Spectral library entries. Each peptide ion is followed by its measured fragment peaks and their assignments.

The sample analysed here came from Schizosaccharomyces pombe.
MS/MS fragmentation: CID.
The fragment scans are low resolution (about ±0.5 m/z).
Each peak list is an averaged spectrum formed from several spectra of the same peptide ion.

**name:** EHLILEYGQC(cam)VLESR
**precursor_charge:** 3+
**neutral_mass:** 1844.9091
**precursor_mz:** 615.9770
1) 262.20|263 [y2+]
2) 373.20|111 [y3-H2O+]
3) 382.30|134 [y6++]
4) 391.20|500 [y3+]
5) 446.30|108 [y7++]
6) 466.30|117
7) 474.70|153 [y8++]
8) 493.10|104
9) 502.30|246
10) 504.30|786 [y4+]
11) 505.40|173 [y4+ 13C]
12) 533.60|125
13) 542.50|266 [b9++]
14) 543.00|131
15) 547.60|168
16) 556.50|588 [y9++]
17) 558.70|166
18) 559.20|115
19) 561.70|121
20) 579.50|118
21) 580.70|260
22) 584.90|552
23) 585.80|145
24) 588.50|138
25) 589.30|999
26) 591.40|177
27) 593.50|126
28) 594.60|231
29) 595.40|114
30) 597.50|273
31) 598.40|331
32) 599.40|147
33) 601.20|134
34) 603.30|576 [y5+]
35) 604.20|724
36) 605.50|112
37) 606.40|509 [b5+]
38) 607.40|322
39) 658.00|227
40) 663.20|170
41) 664.10|108
42) 671.80|703 [b11++]
43) 672.50|335
44) 677.50|108 [y11++]
45) 711.90|111
46) 714.30|156
47) 719.40|195 [b12-H2O++]
48) 728.60|604 [b12++]
49) 735.40|384 [b6+]
50) 736.50|162 [b6+ 13C]
51) 763.40|554 [y6+]
52) 764.50|163 [y6+ 13C]
53) 784.20|131
54) 793.20|610 [b13++]
55) 794.00|130
56) 803.40|128
57) 822.80|140
58) 824.20|110
59) 836.60|153 [b14++]
60) 898.40|184 [b7+]
61) 899.50|110 [b7+ 13C]
62) 1003.60|103
63) 1004.60|125
64) 1083.40|113
Certainty: confident, 99%

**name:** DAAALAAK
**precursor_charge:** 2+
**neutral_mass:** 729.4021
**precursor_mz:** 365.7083
1) 141.10|24
2) 159.10|158 [a2+]
3) 175.30|19
4) 187.10|281 [b2+]
5) 212.10|87
6) 213.20|49
7) 230.20|37 [a3+]
8) 240.10|36 [b3-H2O+]
9) 258.10|130 [b3+]
10) 264.10|26
11) 267.20|55
12) 272.10|143 [y3-NH3+]
13) 272.80|42
14) 275.30|32
15) 286.30|20
16) 289.30|77 [y3+]
17) 307.50|28
18) 308.30|30
19) 311.10|23 [b4-H2O+]
20) 313.20|30
21) 321.30|27
22) 327.80|25
23) 329.10|80 [b4+]
24) 330.20|27
25) 333.30|28
26) 335.50|23
27) 338.60|121
28) 339.90|25
29) 343.50|98
30) 345.20|37
31) 347.20|435
32) 348.10|284
33) 349.10|41
34) 354.00|49
35) 356.50|895 [prec-H2O++]
36) 357.40|419
37) 358.90|48
38) 359.90|27
39) 385.20|145 [y4-NH3+]
40) 399.30|72
41) 402.30|127 [y4+]
42) 411.80|19
43) 423.10|30
44) 424.20|28
45) 440.20|32
46) 442.30|36 [b5+]
47) 454.70|133
48) 456.30|21
49) 457.20|39
50) 463.80|332
51) 472.10|30
52) 473.40|438 [y5+]
53) 481.80|51
54) 495.40|28
55) 500.30|372
56) 501.30|113
57) 502.40|34
58) 543.80|78
59) 544.30|999 [y6+]
60) 545.30|59 [y6+ 13C]
61) 547.50|39
62) 559.60|22
63) 603.40|33
64) 625.30|50
Certainty: confident, 98%

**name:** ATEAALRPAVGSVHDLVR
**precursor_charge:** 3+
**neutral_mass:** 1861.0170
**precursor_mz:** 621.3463
1) 320.30|153 [y5++]
2) 387.30|163 [y3+]
3) 441.90|95
4) 491.10|75
5) 502.30|208 [y4+]
6) 514.00|197
7) 521.30|153 [y15+++]
8) 552.20|83
9) 554.00|64 [b12-H2O++]
10) 558.20|291
11) 563.10|96 [b12++]
12) 564.20|410 [y16+++]
13) 568.20|92
14) 569.50|106
15) 575.50|170 [y11++]
16) 585.60|180
17) 586.10|452
18) 586.60|92
19) 590.10|71
20) 591.90|70
21) 594.50|133
22) 595.00|243
23) 595.50|130
24) 596.30|58
25) 598.00|292 [y17+++]
26) 599.00|122
27) 599.90|103
28) 601.10|145
29) 603.30|225
30) 604.00|112
31) 606.40|58
32) 608.60|95
33) 609.50|271
34) 611.60|247
35) 612.60|222
36) 639.40|364 [y5+]
37) 640.40|109 [y5+ 13C]
38) 653.60|213 [y12++]
39) 680.80|77 [b14++]
40) 681.50|73
41) 701.10|61 [y13-H2O++]
42) 710.20|518 [y13++]
43) 711.10|76
44) 713.40|143 [b7+]
45) 723.30|89
46) 736.80|82
47) 738.60|166 [b15++]
48) 745.70|655 [y14++]
49) 746.60|83
50) 772.20|103
51) 781.20|964 [y15++]
52) 782.00|118
53) 795.10|68 [b16++]
54) 822.40|82
55) 836.70|233
56) 837.60|58
57) 844.70|111 [b17++]
58) 845.70|999 [y16++]
59) 846.60|155
60) 881.60|69 [b9+]
61) 882.50|154 [y8+]
62) 883.40|62 [y8+ 13C]
63) 980.50|72 [b10+]
64) 1223.60|86 [b13+]
Certainty: confident, 99%